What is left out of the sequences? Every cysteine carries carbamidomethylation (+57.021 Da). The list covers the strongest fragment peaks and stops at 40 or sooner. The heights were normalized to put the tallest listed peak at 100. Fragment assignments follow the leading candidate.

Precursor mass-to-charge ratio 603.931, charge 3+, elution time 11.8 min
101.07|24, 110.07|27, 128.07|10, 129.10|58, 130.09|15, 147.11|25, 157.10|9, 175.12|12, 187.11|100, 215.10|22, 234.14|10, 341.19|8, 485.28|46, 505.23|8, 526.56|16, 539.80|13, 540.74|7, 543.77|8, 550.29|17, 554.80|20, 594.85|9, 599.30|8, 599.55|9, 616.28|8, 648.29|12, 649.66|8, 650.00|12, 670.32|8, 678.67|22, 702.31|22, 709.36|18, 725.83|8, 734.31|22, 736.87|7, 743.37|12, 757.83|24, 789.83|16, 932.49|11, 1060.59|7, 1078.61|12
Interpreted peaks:
  147.11 y1 +K
  234.14 y2 +S
  709.36 y6
  540.74 y9(2+) +M[Oxidation]SH
  648.29 y11(2+) +SQ
  734.31 y13(2+) +GD
  215.10 b2 +DV
  129.10 y1-18
  130.09 y1-17
  702.31 y13-64(2+)
  789.83 y14-17(2+)
  187.11 a2
  101.07 imm. Q
  110.07 imm. H
Ranked matches:
1) DVQGDSQM[Oxidation]SHSLQM[Oxidation]SK [good, 90%]
Formula: C70H116N22O30S2
Monoisotopic mass: 1808.7669 Da
Share of listed intensity explained: 53%
Bond coverage: 7 of 15
Source protein: Nebulin-related-anchoring protein (NRAP, Q86VF7)
Species: Homo sapiens

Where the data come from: Species sampled: Homo sapiens. The sample: material: right atrium biopsy; clinical group: mitral valve regurgitation; fraction: 10. Proteolysis: trypsin. The instrument in this experiment was Q Exactive; ions were fragmented by HCD.